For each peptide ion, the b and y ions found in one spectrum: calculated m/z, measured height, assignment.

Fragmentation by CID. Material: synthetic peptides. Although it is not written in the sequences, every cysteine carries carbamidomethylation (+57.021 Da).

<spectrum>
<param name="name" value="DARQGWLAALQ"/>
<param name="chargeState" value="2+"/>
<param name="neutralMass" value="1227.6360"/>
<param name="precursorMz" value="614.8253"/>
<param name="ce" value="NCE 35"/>
<productMz>260.160 331.198 343.172 402.235 414.212 449.730 471.231 485.249 515.319 521.793 528.253 541.791 557.312 701.398 714.332 758.420 827.416 886.478 898.453 969.490 1082.574</productMz>
<rel>40 16 5 18 2 6 12 68 20 5 43 79 30 37 26 3 40 10 58 79 100</rel>
<annotation>"y2" "y3" "b3" "y4" "b7^2" "b8^2" "b4" "b9^2" "y5" "y9^2" "b5" "b10^2" "y10^2" "y6" "b6" "y7" "b7" "y8" "b8" "b9" "b10"</annotation>
</spectrum>

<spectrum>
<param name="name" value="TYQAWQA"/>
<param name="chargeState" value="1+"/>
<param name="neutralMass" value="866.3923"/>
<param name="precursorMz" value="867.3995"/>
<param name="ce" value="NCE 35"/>
<productMz>393.177 404.193 464.214 475.230 603.289 650.293 778.352</productMz>
<rel>9 13 22 9 22 100 100</rel>
<annotation>"b3" "y3" "b4" "y4" "y5" "b5" "b6"</annotation>
</spectrum>

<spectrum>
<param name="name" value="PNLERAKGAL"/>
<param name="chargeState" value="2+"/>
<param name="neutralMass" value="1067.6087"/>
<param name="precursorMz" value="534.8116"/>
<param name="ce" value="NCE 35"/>
<productMz>203.139 212.103 260.160 325.187 372.722 388.255 405.235 429.264 433.746 454.230 459.293 469.264 486.285 610.331 615.394 681.368 744.436 809.463 857.520 866.484 937.521 971.563</productMz>
<rel>4 22 2 7 1 5 45 3 14 8 3 100 23 3 13 8 21 23 25 3 10 8</rel>
<annotation>"y2" "b2" "y3" "b3" "y7^2" "y4" "b7^2" "y8^2" "b8^2" "b4" "y5" "b9^2" "y9^2" "b5" "y6" "b6" "y7" "b7" "y8" "b8" "b9" "y9"</annotation>
</spectrum>

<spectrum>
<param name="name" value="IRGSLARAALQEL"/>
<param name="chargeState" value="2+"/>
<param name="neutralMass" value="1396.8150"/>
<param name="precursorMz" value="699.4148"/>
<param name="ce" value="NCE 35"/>
<productMz>270.192 327.214 377.738 413.256 448.775 505.317 527.330 569.346 598.367 633.867 642.873 644.361 754.468 800.462 871.500 984.584 1071.616 1128.637</productMz>
<rel>3 3 2 2 2 3 1 11 4 25 100 1 2 2 4 2 2 19</rel>
<annotation>"b2" "b3" "b7^2" "b8^2" "b9^2" "b10^2" "b5" "b11^2" "b6" "b12^2" "y12^2" "y6" "b7" "y7" "y8" "y9" "y10" "y11"</annotation>
</spectrum>